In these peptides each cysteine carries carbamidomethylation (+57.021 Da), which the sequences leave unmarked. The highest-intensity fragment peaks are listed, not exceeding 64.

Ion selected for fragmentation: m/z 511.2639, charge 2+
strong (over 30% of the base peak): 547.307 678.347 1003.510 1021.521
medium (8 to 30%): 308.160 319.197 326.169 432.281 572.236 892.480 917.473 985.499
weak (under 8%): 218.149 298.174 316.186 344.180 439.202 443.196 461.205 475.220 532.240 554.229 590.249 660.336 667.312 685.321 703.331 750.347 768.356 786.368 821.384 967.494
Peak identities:
y2 +AK	218.149
y3 +T	319.197
y4 +L	432.281
y5 +D	547.307
y6 +M	678.347
y7 +K[hydroxyisobutyryl]	892.480
b2 +EK[hydroxyisobutyryl]	344.180
b3 +M	475.220
b4 +D	590.249
b5 +L	703.331
y6-H2O	660.336
b2-H2O	326.169
b4-H2O	572.236
b5-H2O	685.321
b6-H2O	786.368
a2	316.186
precursor	1021.521
internal-K[hydroxyisobutyryl]MD	461.205
Assignment: EK[hydroxyisobutyryl]MDLTAK (good)
Modified residues: hydroxyisobutyrylation on K2
Monoisotopic mass: 1020.5161 Da
Bond coverage: 6 of 7
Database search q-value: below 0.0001
Protein: Malate dehydrogenase, cytoplasmic (Mdh1, P14152)
Residues: 311-318
Residues whose order the peaks leave open: A7-K8

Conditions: The analysed material came from Mus musculus. Recorded for this sample: material: kidney. Enzyme: trypsin. For these measurements the instrument was timsTOF Pro. Charge deconvolution was applied to those fragments whose charge was readable.